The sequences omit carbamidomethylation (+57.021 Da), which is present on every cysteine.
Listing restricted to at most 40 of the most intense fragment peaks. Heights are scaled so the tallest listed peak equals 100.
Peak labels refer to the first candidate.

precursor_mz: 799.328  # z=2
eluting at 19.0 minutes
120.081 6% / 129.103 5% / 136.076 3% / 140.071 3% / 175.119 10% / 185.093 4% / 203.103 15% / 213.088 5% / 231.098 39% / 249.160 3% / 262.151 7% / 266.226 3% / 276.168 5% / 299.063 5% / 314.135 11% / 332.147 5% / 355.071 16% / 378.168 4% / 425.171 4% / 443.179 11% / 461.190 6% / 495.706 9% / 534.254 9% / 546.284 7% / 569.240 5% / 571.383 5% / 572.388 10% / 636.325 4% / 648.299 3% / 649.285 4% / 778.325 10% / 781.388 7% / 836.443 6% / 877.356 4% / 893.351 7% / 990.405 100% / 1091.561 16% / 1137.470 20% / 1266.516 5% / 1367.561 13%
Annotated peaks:
y1+ +R 175.119
y2+ +T 276.168
y4+ +EE 534.254
y5+ +D 649.285
y6+ +E 778.325
y7+ +D 893.351
y8+ +P 990.405
y8++ 495.706
y9+ +F 1137.470
y9++ 569.240
y10+ +E 1266.516
y11+ +T 1367.561
b2+ +TE 231.098
b3+ +T 332.147
b4+ +E 461.190
b2-H2O+ 213.088
b3-H2O+ 314.135
b4-H2O+ 443.179
a2+ 203.103
internal TEF 378.168
immonium F 120.081
Sequence: TETEFPDEDEETR [0.99]
PTMs: none; Calculated mass: 1596.6427 Da; Bond coverage: 10 of 12; Source protein: RNA-binding protein 33 (RBM33, Q96EV2); Protein positions: 776-788; Protein's organism: Homo sapiens; Precursor neutral mass: 1596.641 Da

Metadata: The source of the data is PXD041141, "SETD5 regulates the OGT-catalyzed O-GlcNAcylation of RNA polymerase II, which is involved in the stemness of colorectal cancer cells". In terms of species, the sample is from Homo sapiens. Recorded for this sample: strain: HEK293T; material: cells, anti-FLAG immunoprecipitate (SETD5 gel band); genotype: Flag-SETD5 and OGT overexpression; treatment: Thiamet-G (OGA inhibitor); extract: anti-FLAG immunoprecipitation, in-gel tryptic digest. For digestion, trypsin was used. Fragmentation by HCD; spectra measured on Orbitrap Fusion Lumos.